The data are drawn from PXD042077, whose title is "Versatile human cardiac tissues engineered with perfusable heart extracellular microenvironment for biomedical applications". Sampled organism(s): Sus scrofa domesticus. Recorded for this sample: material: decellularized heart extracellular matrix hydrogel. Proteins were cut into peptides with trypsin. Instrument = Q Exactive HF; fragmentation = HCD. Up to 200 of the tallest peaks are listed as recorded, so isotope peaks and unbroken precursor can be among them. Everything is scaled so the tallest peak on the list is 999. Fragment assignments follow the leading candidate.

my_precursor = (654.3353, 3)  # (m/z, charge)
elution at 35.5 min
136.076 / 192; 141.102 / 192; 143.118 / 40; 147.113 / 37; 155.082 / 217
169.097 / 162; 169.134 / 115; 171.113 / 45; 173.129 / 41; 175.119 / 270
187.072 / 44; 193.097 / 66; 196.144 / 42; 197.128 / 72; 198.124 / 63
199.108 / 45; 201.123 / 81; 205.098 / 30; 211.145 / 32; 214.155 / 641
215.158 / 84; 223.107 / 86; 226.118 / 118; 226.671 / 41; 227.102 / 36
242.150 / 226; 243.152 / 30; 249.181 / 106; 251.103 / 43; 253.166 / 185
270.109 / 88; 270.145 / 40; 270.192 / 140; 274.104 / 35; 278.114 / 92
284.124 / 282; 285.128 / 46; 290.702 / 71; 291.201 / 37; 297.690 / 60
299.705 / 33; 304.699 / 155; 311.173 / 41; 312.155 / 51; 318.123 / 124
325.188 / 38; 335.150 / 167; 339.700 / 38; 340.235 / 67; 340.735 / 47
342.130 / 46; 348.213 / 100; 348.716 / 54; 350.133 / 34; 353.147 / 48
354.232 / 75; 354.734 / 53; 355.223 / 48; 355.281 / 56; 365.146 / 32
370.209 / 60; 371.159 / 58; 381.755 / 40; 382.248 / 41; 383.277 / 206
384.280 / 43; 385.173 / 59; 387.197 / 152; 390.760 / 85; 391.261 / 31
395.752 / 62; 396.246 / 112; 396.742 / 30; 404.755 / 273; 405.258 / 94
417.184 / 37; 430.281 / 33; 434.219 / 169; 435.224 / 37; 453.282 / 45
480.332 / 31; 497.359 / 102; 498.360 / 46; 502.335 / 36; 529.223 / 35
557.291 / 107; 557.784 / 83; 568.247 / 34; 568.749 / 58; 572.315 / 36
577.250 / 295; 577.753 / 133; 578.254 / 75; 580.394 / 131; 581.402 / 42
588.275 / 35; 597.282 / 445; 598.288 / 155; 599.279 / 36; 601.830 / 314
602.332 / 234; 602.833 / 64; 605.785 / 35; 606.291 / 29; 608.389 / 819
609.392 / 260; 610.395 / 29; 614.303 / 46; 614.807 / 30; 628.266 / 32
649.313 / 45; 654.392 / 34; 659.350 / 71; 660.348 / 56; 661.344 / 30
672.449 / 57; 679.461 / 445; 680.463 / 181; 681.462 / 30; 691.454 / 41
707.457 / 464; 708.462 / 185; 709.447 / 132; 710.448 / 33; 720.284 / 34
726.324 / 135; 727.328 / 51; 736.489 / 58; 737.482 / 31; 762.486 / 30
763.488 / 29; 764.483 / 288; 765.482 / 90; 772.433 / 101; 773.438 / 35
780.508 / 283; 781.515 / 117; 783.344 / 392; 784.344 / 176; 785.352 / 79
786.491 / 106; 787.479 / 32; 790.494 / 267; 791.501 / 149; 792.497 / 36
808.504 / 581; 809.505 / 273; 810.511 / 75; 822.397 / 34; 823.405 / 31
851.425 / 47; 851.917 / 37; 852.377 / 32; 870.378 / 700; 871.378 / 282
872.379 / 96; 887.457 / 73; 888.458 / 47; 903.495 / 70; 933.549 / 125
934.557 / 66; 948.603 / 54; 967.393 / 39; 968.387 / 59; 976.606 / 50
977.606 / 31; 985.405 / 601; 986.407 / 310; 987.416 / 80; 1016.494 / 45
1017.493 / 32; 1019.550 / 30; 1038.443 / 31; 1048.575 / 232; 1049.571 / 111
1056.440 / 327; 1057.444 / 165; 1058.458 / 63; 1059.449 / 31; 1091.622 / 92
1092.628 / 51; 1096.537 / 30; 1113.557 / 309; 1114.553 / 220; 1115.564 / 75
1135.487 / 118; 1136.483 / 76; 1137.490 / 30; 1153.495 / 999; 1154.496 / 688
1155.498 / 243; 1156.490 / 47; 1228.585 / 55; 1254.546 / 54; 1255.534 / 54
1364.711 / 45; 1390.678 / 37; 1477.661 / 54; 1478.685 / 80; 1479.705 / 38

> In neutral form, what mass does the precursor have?
Using (m/z − 1.00728) × 3, the mass is 1959.984 Da.

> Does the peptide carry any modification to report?
Yes, the peptide is modified: carbamidomethylation on C16.

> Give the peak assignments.
136.076 immonium Y; 141.102 internal PA-CO; 169.097 internal PA; 171.113 internal TP-CO; 173.129 internal VT-CO; 175.119 y1; 187.072 internal AD; 198.124 internal PQ-CO; 199.108 internal TP; 201.123 internal VT; 211.145 internal LP; 226.118 internal PQ; 253.166 b2-NH3; 270.145 internal TPA; 270.192 b2; 274.104 internal ADS; 284.124 internal PAD; 285.128 internal PAD isotope; 304.699 b5++; 318.123 y2-NH3; 325.188 internal PQV; 335.150 y2; 350.133 internal GEY; 354.232 b6++; 354.734 b6++ isotope; 355.281 a3; 371.159 internal PADS; 383.277 b3; 384.280 b3 isotope; 385.173 internal TPAD; 395.752 b7-H2O++; 396.246 b7-NH3++; 404.755 b7++; 405.258 b7++ isotope; 434.219 y3; 435.224 y3 isotope; 453.282 b8++; 480.332 b4; 568.247 y10-H2O++; 577.250 y10++; 577.753 y10++ isotope; 578.254 y10++ 2nd isotope; 580.394 a5; 581.402 a5 isotope; 597.282 y4; 598.288 y4 isotope; 608.389 b5; 609.392 b5 isotope; 610.395 b5 2nd isotope; 679.461 a6; 680.463 a6 isotope; 681.462 a6 2nd isotope; 707.457 b6; 708.462 b6 isotope; 726.324 y5; 727.328 y5 isotope; 780.508 a7; 781.515 a7 isotope; 783.344 y6; 784.344 y6 isotope; 785.352 y6 2nd isotope; 790.494 b7-H2O; 791.501 b7-H2O isotope; 808.504 b7; 809.505 b7 isotope; 810.511 b7 2nd isotope; 870.378 y7; 871.378 y7 isotope; 872.379 y7 2nd isotope; 967.393 y8-H2O; 968.387 y8-NH3; 985.405 y8; 986.407 y8 isotope; 987.416 y8 2nd isotope; 1056.440 y9; 1057.444 y9 isotope; 1091.622 b10; 1092.628 b10 isotope; 1135.487 y10-H2O; 1136.483 y10-H2O isotope; 1137.490 y10-H2O 2nd isotope; 1153.495 y10; 1154.496 y10 isotope; 1155.498 y10 2nd isotope; 1254.546 y11; 1364.711 b13

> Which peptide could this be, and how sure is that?
LRLPQVTPADSGEYVC[Carbamidomethyl]R
Posterior probability: 0.99

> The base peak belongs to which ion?
The peak at m/z 1153.495 is the ion y10, which here means the last 10 residues (PADSGEYVCR), charge 1+.